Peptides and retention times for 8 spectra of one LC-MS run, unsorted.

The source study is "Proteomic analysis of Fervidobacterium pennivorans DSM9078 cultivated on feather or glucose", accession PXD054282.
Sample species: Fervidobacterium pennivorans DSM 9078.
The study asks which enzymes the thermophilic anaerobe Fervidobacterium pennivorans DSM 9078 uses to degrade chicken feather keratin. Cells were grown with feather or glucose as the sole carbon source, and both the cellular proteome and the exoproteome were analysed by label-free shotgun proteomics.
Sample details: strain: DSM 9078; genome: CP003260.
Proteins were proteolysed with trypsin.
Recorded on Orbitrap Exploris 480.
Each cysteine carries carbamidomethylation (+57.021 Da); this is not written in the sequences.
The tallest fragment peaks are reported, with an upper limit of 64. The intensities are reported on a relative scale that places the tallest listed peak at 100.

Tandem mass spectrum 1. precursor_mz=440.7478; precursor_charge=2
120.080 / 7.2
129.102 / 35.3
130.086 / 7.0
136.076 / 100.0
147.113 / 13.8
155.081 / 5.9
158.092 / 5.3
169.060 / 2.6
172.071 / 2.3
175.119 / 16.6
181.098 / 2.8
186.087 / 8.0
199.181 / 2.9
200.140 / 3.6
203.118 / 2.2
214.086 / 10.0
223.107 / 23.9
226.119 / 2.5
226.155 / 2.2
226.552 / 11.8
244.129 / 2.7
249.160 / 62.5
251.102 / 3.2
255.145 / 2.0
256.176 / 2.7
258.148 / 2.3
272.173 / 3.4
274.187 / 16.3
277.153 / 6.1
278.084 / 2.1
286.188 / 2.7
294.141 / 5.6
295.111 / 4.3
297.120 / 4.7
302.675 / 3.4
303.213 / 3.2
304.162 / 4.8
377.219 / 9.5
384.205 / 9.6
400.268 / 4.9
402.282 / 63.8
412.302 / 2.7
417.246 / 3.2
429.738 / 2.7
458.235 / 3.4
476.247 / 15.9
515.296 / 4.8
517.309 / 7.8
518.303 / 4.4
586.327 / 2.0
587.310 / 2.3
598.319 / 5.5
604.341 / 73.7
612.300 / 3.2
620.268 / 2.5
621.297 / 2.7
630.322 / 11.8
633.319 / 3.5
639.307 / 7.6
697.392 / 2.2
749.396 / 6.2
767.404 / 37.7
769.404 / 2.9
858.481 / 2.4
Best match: LYSDVRK
How sure: 0.99
Labelled peaks:
120.080 / 7.2 unassigned
129.102 / 35.3 y(1)-H2O
130.086 / 7.0 y(1)-NH3
136.076 / 100.0 imm. Y
147.113 / 13.8 y(1)
155.081 / 5.9 unassigned
158.092 / 5.3 unassigned
169.060 / 2.6 unassigned
172.071 / 2.3 unassigned
175.119 / 16.6 unassigned
181.098 / 2.8 unassigned
186.087 / 8.0 unassigned
199.181 / 2.9 unassigned
200.140 / 3.6 unassigned
203.118 / 2.2 unassigned
214.086 / 10.0 unassigned
223.107 / 23.9 internal-YS-CO
226.119 / 2.5 unassigned
226.155 / 2.2 unassigned
226.552 / 11.8 unassigned
244.129 / 2.7 unassigned
249.160 / 62.5 a(2)
251.102 / 3.2 internal-YS
255.145 / 2.0 unassigned
256.176 / 2.7 internal-VR
258.148 / 2.3 unassigned
272.173 / 3.4 unassigned
274.187 / 16.3 unassigned
277.153 / 6.1 b(2)
278.084 / 2.1 unassigned
286.188 / 2.7 y(2)-NH3
294.141 / 5.6 unassigned
295.111 / 4.3 unassigned
297.120 / 4.7 unassigned
302.675 / 3.4 y(5)++
303.213 / 3.2 y(2)
304.162 / 4.8 unassigned
377.219 / 9.5 unassigned
384.205 / 9.6 y(6)++
400.268 / 4.9 unassigned
402.282 / 63.8 y(3)
412.302 / 2.7 unassigned
417.246 / 3.2 unassigned
429.738 / 2.7 unassigned
458.235 / 3.4 internal-SDVR
476.247 / 15.9 unassigned
515.296 / 4.8 unassigned
517.309 / 7.8 y(4)
518.303 / 4.4 unassigned
586.327 / 2.0 y(5)-H2O
587.310 / 2.3 y(5)-NH3
598.319 / 5.5 unassigned
604.341 / 73.7 y(5)
612.300 / 3.2 unassigned
620.268 / 2.5 unassigned
621.297 / 2.7 unassigned
630.322 / 11.8 unassigned
633.319 / 3.5 unassigned
639.307 / 7.6 unassigned
697.392 / 2.2 unassigned
749.396 / 6.2 y(6)-H2O
767.404 / 37.7 y(6)
769.404 / 2.9 unassigned
858.481 / 2.4 unassigned
Eluted at 15.7 min

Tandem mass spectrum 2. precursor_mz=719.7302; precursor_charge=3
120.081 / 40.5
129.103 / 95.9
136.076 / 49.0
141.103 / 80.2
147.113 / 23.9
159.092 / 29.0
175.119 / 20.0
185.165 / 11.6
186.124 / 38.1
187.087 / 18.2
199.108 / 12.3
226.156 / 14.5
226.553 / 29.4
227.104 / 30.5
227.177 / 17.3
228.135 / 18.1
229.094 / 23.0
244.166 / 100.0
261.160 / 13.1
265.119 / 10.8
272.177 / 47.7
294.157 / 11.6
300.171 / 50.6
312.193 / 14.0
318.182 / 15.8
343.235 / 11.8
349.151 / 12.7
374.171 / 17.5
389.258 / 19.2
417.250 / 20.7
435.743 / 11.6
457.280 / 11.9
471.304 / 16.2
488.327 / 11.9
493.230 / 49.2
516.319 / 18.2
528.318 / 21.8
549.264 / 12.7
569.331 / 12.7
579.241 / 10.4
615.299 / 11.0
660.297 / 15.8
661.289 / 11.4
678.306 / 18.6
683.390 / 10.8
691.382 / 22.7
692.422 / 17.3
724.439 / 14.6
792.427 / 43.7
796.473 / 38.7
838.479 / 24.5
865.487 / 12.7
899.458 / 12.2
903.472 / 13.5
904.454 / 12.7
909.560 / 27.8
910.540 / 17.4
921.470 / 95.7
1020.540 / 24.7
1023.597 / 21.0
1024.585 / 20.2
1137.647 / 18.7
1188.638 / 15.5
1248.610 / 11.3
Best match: LWGKPTLINNVETYANVPK
How sure: 0.99
Labelled peaks:
120.081 / 40.5 unassigned
129.103 / 95.9 y(1)-H2O
136.076 / 49.0 imm. Y
141.103 / 80.2 unassigned
147.113 / 23.9 y(1)
159.092 / 29.0 imm. W
175.119 / 20.0 unassigned
185.165 / 11.6 unassigned
186.124 / 38.1 internal-GK
187.087 / 18.2 unassigned
199.108 / 12.3 internal-PT
226.156 / 14.5 y(2)-H2O
226.553 / 29.4 unassigned
227.104 / 30.5 unassigned
227.177 / 17.3 internal-LI
228.135 / 18.1 internal-IN
229.094 / 23.0 internal-NN
244.166 / 100.0 y(2)
261.160 / 13.1 unassigned
265.119 / 10.8 internal-TY
272.177 / 47.7 a(2)
294.157 / 11.6 unassigned
300.171 / 50.6 b(2)
312.193 / 14.0 internal-PTL
318.182 / 15.8 unassigned
343.235 / 11.8 y(3)
349.151 / 12.7 internal-YAN
374.171 / 17.5 unassigned
389.258 / 19.2 unassigned
417.250 / 20.7 unassigned
435.743 / 11.6 unassigned
457.280 / 11.9 y(4)
471.304 / 16.2 unassigned
488.327 / 11.9 unassigned
493.230 / 49.2 internal-VETY
516.319 / 18.2 unassigned
528.318 / 21.8 y(5)
549.264 / 12.7 unassigned
569.331 / 12.7 b(10)++
579.241 / 10.4 unassigned
615.299 / 11.0 unassigned
660.297 / 15.8 unassigned
661.289 / 11.4 unassigned
678.306 / 18.6 unassigned
683.390 / 10.8 b(6)
691.382 / 22.7 y(6)
692.422 / 17.3 unassigned
724.439 / 14.6 unassigned
792.427 / 43.7 y(7)
796.473 / 38.7 b(7)
838.479 / 24.5 unassigned
865.487 / 12.7 unassigned
899.458 / 12.2 b(16)-NH3++
903.472 / 13.5 unassigned
904.454 / 12.7 unassigned
909.560 / 27.8 b(8)
910.540 / 17.4 unassigned
921.470 / 95.7 y(8)
1020.540 / 24.7 y(9)
1023.597 / 21.0 b(9)
1024.585 / 20.2 unassigned
1137.647 / 18.7 b(10)
1188.638 / 15.5 unassigned
1248.610 / 11.3 unassigned
Eluted at 72.5 min

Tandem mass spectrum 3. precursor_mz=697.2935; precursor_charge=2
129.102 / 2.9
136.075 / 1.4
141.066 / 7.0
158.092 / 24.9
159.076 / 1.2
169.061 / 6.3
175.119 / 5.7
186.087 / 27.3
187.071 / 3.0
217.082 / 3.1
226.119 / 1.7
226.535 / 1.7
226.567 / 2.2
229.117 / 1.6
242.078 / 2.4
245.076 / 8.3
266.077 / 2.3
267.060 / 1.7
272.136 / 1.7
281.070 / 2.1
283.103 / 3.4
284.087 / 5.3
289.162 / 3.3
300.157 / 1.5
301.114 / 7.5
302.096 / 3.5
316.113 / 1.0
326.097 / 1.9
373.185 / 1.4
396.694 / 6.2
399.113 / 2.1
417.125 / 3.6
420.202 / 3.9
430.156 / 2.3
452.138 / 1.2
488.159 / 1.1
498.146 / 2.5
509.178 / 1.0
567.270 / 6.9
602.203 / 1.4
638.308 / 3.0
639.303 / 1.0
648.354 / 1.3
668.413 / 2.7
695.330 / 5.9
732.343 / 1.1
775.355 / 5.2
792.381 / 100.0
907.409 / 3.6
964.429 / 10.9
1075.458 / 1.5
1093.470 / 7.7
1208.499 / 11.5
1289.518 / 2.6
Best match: NADEGDPGAFMNR
How sure: 0.99
Labelled peaks:
129.102 / 2.9 unassigned
136.075 / 1.4 unassigned
141.066 / 7.0 unassigned
158.092 / 24.9 a(2)
159.076 / 1.2 internal-AD-CO
169.061 / 6.3 b(2)-NH3
175.119 / 5.7 y(1)
186.087 / 27.3 b(2)
187.071 / 3.0 internal-AD
217.082 / 3.1 internal-DE-CO
226.119 / 1.7 internal-PGA
226.535 / 1.7 unassigned
226.567 / 2.2 unassigned
229.117 / 1.6 unassigned
242.078 / 2.4 unassigned
245.076 / 8.3 internal-DE
266.077 / 2.3 unassigned
267.060 / 1.7 unassigned
272.136 / 1.7 y(2)-NH3
281.070 / 2.1 unassigned
283.103 / 3.4 b(3)-H2O
284.087 / 5.3 b(3)-NH3
289.162 / 3.3 y(2)
300.157 / 1.5 unassigned
301.114 / 7.5 b(3)
302.096 / 3.5 internal-DEG
316.113 / 1.0 internal-ADE
326.097 / 1.9 unassigned
373.185 / 1.4 internal-PGAF
396.694 / 6.2 y(7)++
399.113 / 2.1 unassigned
417.125 / 3.6 internal-DEGD
420.202 / 3.9 y(3)
430.156 / 2.3 b(4)
452.138 / 1.2 unassigned
488.159 / 1.1 unassigned
498.146 / 2.5 unassigned
509.178 / 1.0 unassigned
567.270 / 6.9 y(4)
602.203 / 1.4 b(6)
638.308 / 3.0 y(5)
639.303 / 1.0 unassigned
648.354 / 1.3 unassigned
668.413 / 2.7 unassigned
695.330 / 5.9 y(6)
732.343 / 1.1 unassigned
775.355 / 5.2 y(7)-NH3
792.381 / 100.0 y(7)
907.409 / 3.6 y(8)
964.429 / 10.9 y(9)
1075.458 / 1.5 y(10)-H2O
1093.470 / 7.7 y(10)
1208.499 / 11.5 y(11)
1289.518 / 2.6 unassigned
Eluted at 43.8 min

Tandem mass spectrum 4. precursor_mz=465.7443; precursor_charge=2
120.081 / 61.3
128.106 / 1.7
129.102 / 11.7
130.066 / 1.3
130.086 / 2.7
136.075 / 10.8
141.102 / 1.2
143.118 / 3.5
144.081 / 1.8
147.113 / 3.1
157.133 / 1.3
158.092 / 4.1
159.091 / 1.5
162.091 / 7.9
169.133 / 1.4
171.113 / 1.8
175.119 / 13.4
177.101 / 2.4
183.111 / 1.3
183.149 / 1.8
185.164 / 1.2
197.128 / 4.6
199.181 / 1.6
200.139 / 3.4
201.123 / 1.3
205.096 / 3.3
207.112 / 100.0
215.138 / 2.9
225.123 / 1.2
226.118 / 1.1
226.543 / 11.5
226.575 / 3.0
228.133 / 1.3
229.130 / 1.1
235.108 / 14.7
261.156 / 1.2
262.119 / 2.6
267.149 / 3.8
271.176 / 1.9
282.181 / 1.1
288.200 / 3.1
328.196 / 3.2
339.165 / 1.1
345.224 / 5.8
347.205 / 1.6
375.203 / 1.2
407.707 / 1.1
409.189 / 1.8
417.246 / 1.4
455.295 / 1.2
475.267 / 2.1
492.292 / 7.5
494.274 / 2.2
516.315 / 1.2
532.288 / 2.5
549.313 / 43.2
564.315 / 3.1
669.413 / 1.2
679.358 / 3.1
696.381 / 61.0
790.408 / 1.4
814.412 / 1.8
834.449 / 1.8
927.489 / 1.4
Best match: SFFGFGIR
How sure: 0.99
Labelled peaks:
120.081 / 61.3 imm. F
128.106 / 1.7 unassigned
129.102 / 11.7 unassigned
130.066 / 1.3 unassigned
130.086 / 2.7 unassigned
136.075 / 10.8 unassigned
141.102 / 1.2 unassigned
143.118 / 3.5 internal-GI-CO
144.081 / 1.8 unassigned
147.113 / 3.1 unassigned
157.133 / 1.3 unassigned
158.092 / 4.1 y(1)-NH3
159.091 / 1.5 unassigned
162.091 / 7.9 unassigned
169.133 / 1.4 unassigned
171.113 / 1.8 internal-GI
175.119 / 13.4 y(1)
177.101 / 2.4 internal-FG-CO
183.111 / 1.3 unassigned
183.149 / 1.8 unassigned
185.164 / 1.2 unassigned
197.128 / 4.6 unassigned
199.181 / 1.6 unassigned
200.139 / 3.4 unassigned
201.123 / 1.3 unassigned
205.096 / 3.3 internal-FG
207.112 / 100.0 a(2)
215.138 / 2.9 unassigned
225.123 / 1.2 unassigned
226.118 / 1.1 unassigned
226.543 / 11.5 unassigned
226.575 / 3.0 unassigned
228.133 / 1.3 unassigned
229.130 / 1.1 unassigned
235.108 / 14.7 b(2)
261.156 / 1.2 unassigned
262.119 / 2.6 internal-GFG
267.149 / 3.8 unassigned
271.176 / 1.9 y(2)-NH3
282.181 / 1.1 unassigned
288.200 / 3.1 y(2)
328.196 / 3.2 y(3)-NH3
339.165 / 1.1 unassigned
345.224 / 5.8 y(3)
347.205 / 1.6 unassigned
375.203 / 1.2 internal-GFGI
407.707 / 1.1 unassigned
409.189 / 1.8 internal-FGFG
417.246 / 1.4 unassigned
455.295 / 1.2 unassigned
475.267 / 2.1 y(4)-NH3
492.292 / 7.5 y(4)
494.274 / 2.2 unassigned
516.315 / 1.2 unassigned
532.288 / 2.5 y(5)-NH3
549.313 / 43.2 y(5)
564.315 / 3.1 unassigned
669.413 / 1.2 unassigned
679.358 / 3.1 y(6)-NH3
696.381 / 61.0 y(6)
790.408 / 1.4 unassigned
814.412 / 1.8 unassigned
834.449 / 1.8 unassigned
927.489 / 1.4 unassigned
Eluted at 82.6 min

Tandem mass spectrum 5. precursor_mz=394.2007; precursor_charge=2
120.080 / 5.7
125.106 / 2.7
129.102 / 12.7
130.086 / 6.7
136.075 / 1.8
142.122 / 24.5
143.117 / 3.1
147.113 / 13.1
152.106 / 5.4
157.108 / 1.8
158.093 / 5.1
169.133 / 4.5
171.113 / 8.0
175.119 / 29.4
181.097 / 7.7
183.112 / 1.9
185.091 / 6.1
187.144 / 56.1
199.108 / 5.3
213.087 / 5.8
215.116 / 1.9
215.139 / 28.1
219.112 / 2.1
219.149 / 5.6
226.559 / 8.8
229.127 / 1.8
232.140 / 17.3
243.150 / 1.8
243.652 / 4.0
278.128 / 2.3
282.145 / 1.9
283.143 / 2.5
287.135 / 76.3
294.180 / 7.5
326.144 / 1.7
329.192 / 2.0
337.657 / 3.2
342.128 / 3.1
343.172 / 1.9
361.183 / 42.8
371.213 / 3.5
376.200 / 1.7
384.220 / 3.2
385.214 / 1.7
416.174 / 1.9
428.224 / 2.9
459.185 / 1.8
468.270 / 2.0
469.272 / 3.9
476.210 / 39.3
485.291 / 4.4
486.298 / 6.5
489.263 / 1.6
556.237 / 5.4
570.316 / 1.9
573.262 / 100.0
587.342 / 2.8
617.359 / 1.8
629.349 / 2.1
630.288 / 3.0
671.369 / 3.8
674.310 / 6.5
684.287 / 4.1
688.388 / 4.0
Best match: ITPDEGR
How sure: 0.99
Labelled peaks:
120.080 / 5.7 unassigned
125.106 / 2.7 unassigned
129.102 / 12.7 unassigned
130.086 / 6.7 unassigned
136.075 / 1.8 unassigned
142.122 / 24.5 unassigned
143.117 / 3.1 unassigned
147.113 / 13.1 unassigned
152.106 / 5.4 unassigned
157.108 / 1.8 y(1)-H2O
158.093 / 5.1 y(1)-NH3
169.133 / 4.5 unassigned
171.113 / 8.0 internal-TP-CO
175.119 / 29.4 y(1)
181.097 / 7.7 internal-TP-H2O
183.112 / 1.9 unassigned
185.091 / 6.1 internal-PD-CO
187.144 / 56.1 a(2)
199.108 / 5.3 internal-TP
213.087 / 5.8 internal-PD
215.116 / 1.9 y(2)-NH3
215.139 / 28.1 b(2)
219.112 / 2.1 unassigned
219.149 / 5.6 unassigned
226.559 / 8.8 unassigned
229.127 / 1.8 unassigned
232.140 / 17.3 y(2)
243.150 / 1.8 unassigned
243.652 / 4.0 unassigned
278.128 / 2.3 y(5)-H2O++
282.145 / 1.9 unassigned
283.143 / 2.5 unassigned
287.135 / 76.3 y(5)++
294.180 / 7.5 b(3)-H2O
326.144 / 1.7 unassigned
329.192 / 2.0 unassigned
337.657 / 3.2 y(6)++
342.128 / 3.1 internal-PDE
343.172 / 1.9 y(3)-H2O
361.183 / 42.8 y(3)
371.213 / 3.5 unassigned
376.200 / 1.7 unassigned
384.220 / 3.2 unassigned
385.214 / 1.7 unassigned
416.174 / 1.9 unassigned
428.224 / 2.9 unassigned
459.185 / 1.8 y(4)-NH3
468.270 / 2.0 unassigned
469.272 / 3.9 unassigned
476.210 / 39.3 y(4)
485.291 / 4.4 unassigned
486.298 / 6.5 unassigned
489.263 / 1.6 unassigned
556.237 / 5.4 y(5)-NH3
570.316 / 1.9 unassigned
573.262 / 100.0 y(5)
587.342 / 2.8 unassigned
617.359 / 1.8 unassigned
629.349 / 2.1 unassigned
630.288 / 3.0 unassigned
671.369 / 3.8 unassigned
674.310 / 6.5 y(6)
684.287 / 4.1 unassigned
688.388 / 4.0 unassigned
Eluted at 14.7 min

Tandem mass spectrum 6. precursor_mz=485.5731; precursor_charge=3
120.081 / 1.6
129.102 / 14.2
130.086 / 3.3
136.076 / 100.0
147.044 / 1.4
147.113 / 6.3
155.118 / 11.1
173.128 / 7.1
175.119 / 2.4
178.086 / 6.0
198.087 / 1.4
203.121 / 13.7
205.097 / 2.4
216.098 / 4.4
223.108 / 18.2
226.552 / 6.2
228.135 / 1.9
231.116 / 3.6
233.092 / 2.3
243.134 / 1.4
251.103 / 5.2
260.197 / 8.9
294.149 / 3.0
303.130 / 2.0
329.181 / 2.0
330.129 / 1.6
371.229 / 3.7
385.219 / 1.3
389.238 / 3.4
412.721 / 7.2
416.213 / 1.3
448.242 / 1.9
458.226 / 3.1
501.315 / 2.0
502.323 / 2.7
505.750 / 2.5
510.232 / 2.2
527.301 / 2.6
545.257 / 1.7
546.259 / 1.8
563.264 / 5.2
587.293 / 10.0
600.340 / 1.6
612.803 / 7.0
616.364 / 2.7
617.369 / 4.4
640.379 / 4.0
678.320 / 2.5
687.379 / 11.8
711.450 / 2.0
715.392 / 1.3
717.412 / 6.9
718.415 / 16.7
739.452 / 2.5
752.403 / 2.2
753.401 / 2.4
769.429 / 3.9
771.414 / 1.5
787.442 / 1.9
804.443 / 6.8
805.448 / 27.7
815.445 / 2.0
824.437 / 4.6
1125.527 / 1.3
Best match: VMVDDAHGEGVLGR
How sure: 0.99
Labelled peaks:
120.081 / 1.6 unassigned
129.102 / 14.2 unassigned
130.086 / 3.3 unassigned
136.076 / 100.0 unassigned
147.044 / 1.4 unassigned
147.113 / 6.3 unassigned
155.118 / 11.1 unassigned
173.128 / 7.1 unassigned
175.119 / 2.4 y(1)
178.086 / 6.0 unassigned
198.087 / 1.4 unassigned
203.121 / 13.7 a(2)
205.097 / 2.4 unassigned
216.098 / 4.4 unassigned
223.108 / 18.2 unassigned
226.552 / 6.2 unassigned
228.135 / 1.9 unassigned
231.116 / 3.6 b(2)
233.092 / 2.3 unassigned
243.134 / 1.4 unassigned
251.103 / 5.2 unassigned
260.197 / 8.9 unassigned
294.149 / 3.0 unassigned
303.130 / 2.0 unassigned
329.181 / 2.0 unassigned
330.129 / 1.6 unassigned
371.229 / 3.7 unassigned
385.219 / 1.3 unassigned
389.238 / 3.4 unassigned
412.721 / 7.2 y(8)++
416.213 / 1.3 unassigned
448.242 / 1.9 y(9)++
458.226 / 3.1 unassigned
501.315 / 2.0 y(5)
502.323 / 2.7 unassigned
505.750 / 2.5 y(10)++
510.232 / 2.2 unassigned
527.301 / 2.6 unassigned
545.257 / 1.7 unassigned
546.259 / 1.8 unassigned
563.264 / 5.2 y(11)++
587.293 / 10.0 unassigned
600.340 / 1.6 unassigned
612.803 / 7.0 y(12)++
616.364 / 2.7 unassigned
617.369 / 4.4 unassigned
640.379 / 4.0 unassigned
678.320 / 2.5 y(13)++
687.379 / 11.8 y(7)
711.450 / 2.0 unassigned
715.392 / 1.3 unassigned
717.412 / 6.9 unassigned
718.415 / 16.7 unassigned
739.452 / 2.5 unassigned
752.403 / 2.2 unassigned
753.401 / 2.4 unassigned
769.429 / 3.9 unassigned
771.414 / 1.5 unassigned
787.442 / 1.9 unassigned
804.443 / 6.8 unassigned
805.448 / 27.7 unassigned
815.445 / 2.0 unassigned
824.437 / 4.6 y(8)
1125.527 / 1.3 y(11)
Eluted at 37.6 min

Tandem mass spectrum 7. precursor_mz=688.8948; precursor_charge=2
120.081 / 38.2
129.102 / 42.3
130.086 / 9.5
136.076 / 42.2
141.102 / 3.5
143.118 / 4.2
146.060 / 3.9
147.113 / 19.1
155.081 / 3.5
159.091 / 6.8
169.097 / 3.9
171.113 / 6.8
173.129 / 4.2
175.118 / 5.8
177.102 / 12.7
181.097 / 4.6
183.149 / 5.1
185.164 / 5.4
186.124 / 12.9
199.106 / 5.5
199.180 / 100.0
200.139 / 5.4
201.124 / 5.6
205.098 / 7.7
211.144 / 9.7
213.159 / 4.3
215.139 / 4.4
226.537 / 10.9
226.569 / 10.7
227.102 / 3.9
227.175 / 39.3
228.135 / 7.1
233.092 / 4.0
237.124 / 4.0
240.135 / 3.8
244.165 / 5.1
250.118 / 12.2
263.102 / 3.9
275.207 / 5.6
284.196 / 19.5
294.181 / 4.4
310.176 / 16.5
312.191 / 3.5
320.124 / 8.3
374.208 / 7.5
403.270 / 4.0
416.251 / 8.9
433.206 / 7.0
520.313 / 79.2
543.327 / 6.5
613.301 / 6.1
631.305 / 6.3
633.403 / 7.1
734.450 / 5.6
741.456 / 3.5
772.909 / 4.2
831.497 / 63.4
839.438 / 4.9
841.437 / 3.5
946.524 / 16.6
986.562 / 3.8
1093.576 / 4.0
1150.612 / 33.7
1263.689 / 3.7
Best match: LLGFDPTLPLYK
How sure: 0.99
Labelled peaks:
120.081 / 38.2 imm. F
129.102 / 42.3 y(1)-H2O
130.086 / 9.5 y(1)-NH3
136.076 / 42.2 imm. Y
141.102 / 3.5 unassigned
143.118 / 4.2 internal-LG-CO
146.060 / 3.9 unassigned
147.113 / 19.1 y(1)
155.081 / 3.5 unassigned
159.091 / 6.8 unassigned
169.097 / 3.9 unassigned
171.113 / 6.8 internal-LG
173.129 / 4.2 unassigned
175.118 / 5.8 unassigned
177.102 / 12.7 internal-GF-CO
181.097 / 4.6 internal-PT-H2O
183.149 / 5.1 internal-LP-CO
185.164 / 5.4 unassigned
186.124 / 12.9 unassigned
199.106 / 5.5 internal-PT
199.180 / 100.0 a(2)
200.139 / 5.4 unassigned
201.124 / 5.6 unassigned
205.098 / 7.7 internal-GF
211.144 / 9.7 internal-LP
213.159 / 4.3 unassigned
215.139 / 4.4 internal-TL
226.537 / 10.9 unassigned
226.569 / 10.7 unassigned
227.102 / 3.9 unassigned
227.175 / 39.3 b(2)
228.135 / 7.1 unassigned
233.092 / 4.0 unassigned
237.124 / 4.0 unassigned
240.135 / 3.8 unassigned
244.165 / 5.1 unassigned
250.118 / 12.2 unassigned
263.102 / 3.9 internal-FD
275.207 / 5.6 unassigned
284.196 / 19.5 b(3)
294.181 / 4.4 internal-PTL-H2O
310.176 / 16.5 y(2)
312.191 / 3.5 internal-PTL
320.124 / 8.3 internal-GFD
374.208 / 7.5 internal-PLY
403.270 / 4.0 unassigned
416.251 / 8.9 y(7)++
433.206 / 7.0 internal-LGFD
520.313 / 79.2 y(4)
543.327 / 6.5 unassigned
613.301 / 6.1 unassigned
631.305 / 6.3 unassigned
633.403 / 7.1 unassigned
734.450 / 5.6 y(6)
741.456 / 3.5 unassigned
772.909 / 4.2 unassigned
831.497 / 63.4 y(7)
839.438 / 4.9 unassigned
841.437 / 3.5 unassigned
946.524 / 16.6 y(8)
986.562 / 3.8 unassigned
1093.576 / 4.0 unassigned
1150.612 / 33.7 y(10)
1263.689 / 3.7 y(11)
Eluted at 95.6 min

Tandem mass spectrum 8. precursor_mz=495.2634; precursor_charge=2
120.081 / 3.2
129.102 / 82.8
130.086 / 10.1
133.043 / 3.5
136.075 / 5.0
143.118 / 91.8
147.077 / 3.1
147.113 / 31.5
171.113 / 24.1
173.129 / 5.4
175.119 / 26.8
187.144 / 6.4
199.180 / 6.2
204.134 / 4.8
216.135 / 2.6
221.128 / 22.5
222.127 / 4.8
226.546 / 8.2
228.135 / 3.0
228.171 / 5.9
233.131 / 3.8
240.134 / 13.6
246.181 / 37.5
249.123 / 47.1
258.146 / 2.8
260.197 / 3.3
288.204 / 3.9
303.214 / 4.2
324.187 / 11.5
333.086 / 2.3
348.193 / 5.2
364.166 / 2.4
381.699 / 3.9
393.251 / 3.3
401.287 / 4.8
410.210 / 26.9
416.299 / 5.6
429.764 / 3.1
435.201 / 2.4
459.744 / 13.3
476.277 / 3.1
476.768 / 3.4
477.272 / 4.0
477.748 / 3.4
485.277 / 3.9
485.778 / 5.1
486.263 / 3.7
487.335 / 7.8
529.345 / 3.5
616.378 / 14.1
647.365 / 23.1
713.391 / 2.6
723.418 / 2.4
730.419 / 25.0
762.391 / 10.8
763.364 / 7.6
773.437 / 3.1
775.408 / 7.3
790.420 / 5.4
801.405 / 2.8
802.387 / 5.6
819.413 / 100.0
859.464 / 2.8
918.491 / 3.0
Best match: AVGDCALKR
How sure: 0.99
Labelled peaks:
120.081 / 3.2 unassigned
129.102 / 82.8 unassigned
130.086 / 10.1 unassigned
133.043 / 3.5 imm. C(cam)
136.075 / 5.0 unassigned
143.118 / 91.8 a(2)
147.077 / 3.1 unassigned
147.113 / 31.5 unassigned
171.113 / 24.1 b(2)
173.129 / 5.4 unassigned
175.119 / 26.8 y(1)
187.144 / 6.4 unassigned
199.180 / 6.2 unassigned
204.134 / 4.8 unassigned
216.135 / 2.6 unassigned
221.128 / 22.5 unassigned
222.127 / 4.8 unassigned
226.546 / 8.2 unassigned
228.135 / 3.0 b(3)
228.171 / 5.9 unassigned
233.131 / 3.8 unassigned
240.134 / 13.6 unassigned
246.181 / 37.5 unassigned
249.123 / 47.1 unassigned
258.146 / 2.8 unassigned
260.197 / 3.3 unassigned
288.204 / 3.9 unassigned
303.214 / 4.2 y(2)
324.187 / 11.5 y(5)++
333.086 / 2.3 internal-GDC
348.193 / 5.2 unassigned
364.166 / 2.4 unassigned
381.699 / 3.9 y(6)++
393.251 / 3.3 unassigned
401.287 / 4.8 unassigned
410.210 / 26.9 y(7)++
416.299 / 5.6 y(3)
429.764 / 3.1 unassigned
435.201 / 2.4 unassigned
459.744 / 13.3 y(8)++
476.277 / 3.1 unassigned
476.768 / 3.4 unassigned
477.272 / 4.0 unassigned
477.748 / 3.4 unassigned
485.277 / 3.9 unassigned
485.778 / 5.1 unassigned
486.263 / 3.7 p-H2O++
487.335 / 7.8 y(4)
529.345 / 3.5 unassigned
616.378 / 14.1 unassigned
647.365 / 23.1 y(5)
713.391 / 2.6 unassigned
723.418 / 2.4 unassigned
730.419 / 25.0 unassigned
762.391 / 10.8 y(6)
763.364 / 7.6 unassigned
773.437 / 3.1 unassigned
775.408 / 7.3 unassigned
790.420 / 5.4 unassigned
801.405 / 2.8 y(7)-H2O
802.387 / 5.6 y(7)-NH3
819.413 / 100.0 y(7)
859.464 / 2.8 unassigned
918.491 / 3.0 unassigned
Eluted at 17.2 min